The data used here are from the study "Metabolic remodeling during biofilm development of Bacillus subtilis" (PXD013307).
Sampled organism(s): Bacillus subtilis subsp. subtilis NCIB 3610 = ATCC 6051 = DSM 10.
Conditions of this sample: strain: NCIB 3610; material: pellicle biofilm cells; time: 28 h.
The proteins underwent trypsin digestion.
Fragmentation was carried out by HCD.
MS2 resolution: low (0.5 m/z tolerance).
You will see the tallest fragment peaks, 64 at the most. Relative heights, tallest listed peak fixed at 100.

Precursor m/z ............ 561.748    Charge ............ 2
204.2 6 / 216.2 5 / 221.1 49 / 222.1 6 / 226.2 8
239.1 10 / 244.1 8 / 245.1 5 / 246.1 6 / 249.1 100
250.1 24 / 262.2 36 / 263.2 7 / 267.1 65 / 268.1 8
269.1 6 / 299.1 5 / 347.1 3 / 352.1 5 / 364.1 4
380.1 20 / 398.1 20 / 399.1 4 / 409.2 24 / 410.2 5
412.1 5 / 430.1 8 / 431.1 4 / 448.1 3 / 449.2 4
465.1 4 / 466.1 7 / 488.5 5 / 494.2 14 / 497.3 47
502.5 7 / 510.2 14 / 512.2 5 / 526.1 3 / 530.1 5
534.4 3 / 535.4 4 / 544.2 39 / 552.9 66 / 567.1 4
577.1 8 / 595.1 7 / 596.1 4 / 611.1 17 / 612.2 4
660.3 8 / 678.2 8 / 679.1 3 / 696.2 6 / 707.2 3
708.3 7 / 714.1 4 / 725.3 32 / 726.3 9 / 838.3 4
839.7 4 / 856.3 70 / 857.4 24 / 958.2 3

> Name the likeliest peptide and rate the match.
EHMNTTFDK (firm)

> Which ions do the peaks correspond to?
a2 (239.1), y2-18 (244.1), b2-18 (249.1), y2 (262.2), b2 (267.1), b3-18 (380.1), b3 (398.1), b3 isotope (399.1), y3 (409.2), y3 isotope (410.2), b4-18 (494.2), y8^2+ (497.3), y4 (510.2), b4 (512.2), prec-18^2+ (552.9), y5 (611.1), y5 isotope (612.2), b6-18 (696.2), y6-18 (707.2), y6-17 (708.3), y6 (725.3), y6 isotope (726.3), y7-18 (838.3), y7 (856.3), y7 isotope (857.4)

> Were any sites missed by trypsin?
No site was missed.